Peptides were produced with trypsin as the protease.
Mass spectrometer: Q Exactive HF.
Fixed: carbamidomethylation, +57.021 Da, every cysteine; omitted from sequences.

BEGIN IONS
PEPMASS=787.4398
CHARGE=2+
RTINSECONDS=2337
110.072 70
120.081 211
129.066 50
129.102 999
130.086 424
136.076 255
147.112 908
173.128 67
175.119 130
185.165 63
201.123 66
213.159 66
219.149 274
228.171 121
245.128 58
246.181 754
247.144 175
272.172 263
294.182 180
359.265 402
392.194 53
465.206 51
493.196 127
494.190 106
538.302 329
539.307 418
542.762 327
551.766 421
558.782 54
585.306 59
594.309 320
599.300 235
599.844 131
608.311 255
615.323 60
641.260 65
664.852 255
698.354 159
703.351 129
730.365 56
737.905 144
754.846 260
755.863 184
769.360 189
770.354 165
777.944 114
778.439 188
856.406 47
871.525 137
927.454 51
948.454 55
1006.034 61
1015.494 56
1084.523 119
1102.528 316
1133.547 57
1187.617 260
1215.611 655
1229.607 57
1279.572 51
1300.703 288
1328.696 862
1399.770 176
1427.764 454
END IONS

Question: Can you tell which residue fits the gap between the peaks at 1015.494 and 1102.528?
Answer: Spacing 87.034 -> serine (S), residue mass 87.032.

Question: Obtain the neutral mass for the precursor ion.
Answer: 1572.865 Da, found by subtracting 1.00728 from the m/z and multiplying the difference by 2.

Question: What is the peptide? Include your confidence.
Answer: VFEGNRPTNSILVK
Reliability: very strong, 99%

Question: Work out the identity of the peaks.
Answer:
- y1, 147.112
- y2, 246.181
- y3, 359.265
- y8, 871.525
- y11++, 599.844
- y13++, 737.905
- b2, 247.144
- b6, 703.351
- b9, 1015.494
- b10, 1102.528
- b10++, 551.766
- b11, 1215.611
- b11++, 608.311
- b12, 1328.696
- b12++, 664.852
- b13, 1427.764
- y1-H2O, 129.102
- y1-NH3, 130.086
- y2-H2O, 228.171
- b7-NH3++, 392.194
- b10-H2O, 1084.523
- b10-H2O++, 542.762
- b11-H2O++, 599.300
- a2, 219.149
- a11, 1187.617
- a12, 1300.703
- a13, 1399.770
- p-H2O++, 778.439
- int(SI-CO), 173.128
- int(LV-CO), 185.165
- int(SI), 201.123
- int(LV), 213.159
- immonium F, 120.081

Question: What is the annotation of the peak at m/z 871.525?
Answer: The signal at m/z 871.525 corresponds to y8, namely the last 8 residues (PTNSILVK), charge 1+.

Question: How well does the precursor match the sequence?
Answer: Theoretical m/z = 787.4385, thus error = +1.7 ppm.